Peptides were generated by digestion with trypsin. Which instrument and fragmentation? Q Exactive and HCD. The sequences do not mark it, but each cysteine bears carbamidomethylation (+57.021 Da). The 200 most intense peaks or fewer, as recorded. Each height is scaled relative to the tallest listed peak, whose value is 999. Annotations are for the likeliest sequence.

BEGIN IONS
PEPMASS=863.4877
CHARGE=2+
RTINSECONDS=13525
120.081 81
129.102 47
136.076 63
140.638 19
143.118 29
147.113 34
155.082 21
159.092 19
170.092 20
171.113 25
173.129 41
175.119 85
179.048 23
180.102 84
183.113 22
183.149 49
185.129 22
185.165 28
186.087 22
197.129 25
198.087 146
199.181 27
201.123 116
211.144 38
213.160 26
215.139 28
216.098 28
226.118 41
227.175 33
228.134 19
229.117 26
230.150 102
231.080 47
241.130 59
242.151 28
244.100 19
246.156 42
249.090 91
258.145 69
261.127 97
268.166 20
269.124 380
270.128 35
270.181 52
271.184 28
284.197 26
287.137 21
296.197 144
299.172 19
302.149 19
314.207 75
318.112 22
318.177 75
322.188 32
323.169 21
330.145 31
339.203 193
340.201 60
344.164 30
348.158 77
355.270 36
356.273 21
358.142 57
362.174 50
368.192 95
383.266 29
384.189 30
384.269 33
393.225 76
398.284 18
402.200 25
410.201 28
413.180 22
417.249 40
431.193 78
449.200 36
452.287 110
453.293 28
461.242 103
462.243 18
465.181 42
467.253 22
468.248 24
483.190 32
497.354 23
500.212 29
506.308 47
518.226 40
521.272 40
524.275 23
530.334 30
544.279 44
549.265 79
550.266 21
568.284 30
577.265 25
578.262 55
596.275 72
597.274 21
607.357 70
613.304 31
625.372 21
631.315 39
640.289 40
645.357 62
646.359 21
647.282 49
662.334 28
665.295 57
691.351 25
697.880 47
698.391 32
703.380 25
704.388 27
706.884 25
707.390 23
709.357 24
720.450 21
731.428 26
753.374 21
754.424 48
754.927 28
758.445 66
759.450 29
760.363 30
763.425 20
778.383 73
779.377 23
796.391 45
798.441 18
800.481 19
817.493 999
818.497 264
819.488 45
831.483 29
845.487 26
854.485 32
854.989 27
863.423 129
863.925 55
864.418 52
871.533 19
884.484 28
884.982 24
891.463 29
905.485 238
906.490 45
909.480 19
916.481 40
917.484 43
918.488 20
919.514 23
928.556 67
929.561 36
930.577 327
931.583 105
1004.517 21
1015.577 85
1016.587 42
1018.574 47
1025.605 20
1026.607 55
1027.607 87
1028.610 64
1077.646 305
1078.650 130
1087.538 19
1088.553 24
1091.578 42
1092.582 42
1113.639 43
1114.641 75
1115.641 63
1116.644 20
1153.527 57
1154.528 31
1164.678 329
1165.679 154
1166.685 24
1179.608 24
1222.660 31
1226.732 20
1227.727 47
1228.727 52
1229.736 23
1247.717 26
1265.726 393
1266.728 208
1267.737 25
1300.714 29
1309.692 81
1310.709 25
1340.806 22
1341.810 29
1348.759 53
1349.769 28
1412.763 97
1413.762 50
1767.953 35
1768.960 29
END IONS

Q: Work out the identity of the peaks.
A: 120.08 imm. F, 173.13 a2, 175.12 y1, 183.11 b2-H2O, 183.15 internal LP-CO, 197.13 internal IT-H2O, 201.12 b2, 211.14 internal LP, 215.14 internal IT, 231.08 internal M(ox)T-H2O, 246.16 y2, 249.09 internal M(ox)T, 261.13 internal IM(ox), 296.20 b3-H2O, 314.21 b3, 330.15 internal SIM(ox)-H2O, 344.16 internal IM(ox)T-H2O, 348.16 internal SIM(ox), 362.17 internal IM(ox)T, 393.23 y3, 461.24 b4, 462.24 b4 isotope, 483.19 internal M(ox)TSF, 506.31 y4, 544.28 b5-H2O, 607.36 y5, 631.32 b6-H2O, 697.88 y12-H2O^2+, 706.88 y12^2+, 707.39 y12^2+ isotope, 731.43 y13-CH4SO^2+, 754.42 y13-H2O^2+, 754.93 y13-H2O^2+ isotope, 763.43 y13^2+, 778.38 b7-H2O, 796.39 b7, 817.49 y7, 818.50 y7 isotope, 831.48 p-CH4SO^2+, 854.49 p-H2O^2+, 854.99 p-H2O^2+ isotope, 891.46 b8-H2O, 909.48 b8, 930.58 y8, 931.58 y8 isotope, 1077.65 y9, 1078.65 y9 isotope, 1164.68 y10, 1165.68 y10 isotope, 1166.69 y10 2nd isotope, 1247.72 y11-H2O, 1265.73 y11, 1266.73 y11 isotope, 1267.74 y11 2nd isotope, 1348.76 y12-CH4SO, 1349.77 y12-CH4SO isotope, 1412.76 y12, 1413.76 y12 isotope

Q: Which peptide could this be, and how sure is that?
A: ISIM(ox)TSFLPITLFAR
Estimated probability: 0.99

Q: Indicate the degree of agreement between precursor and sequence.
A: The calculated m/z is 863.4840, so the error is +4.2 ppm.

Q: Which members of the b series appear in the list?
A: b2, b3, b4, b7 and b8.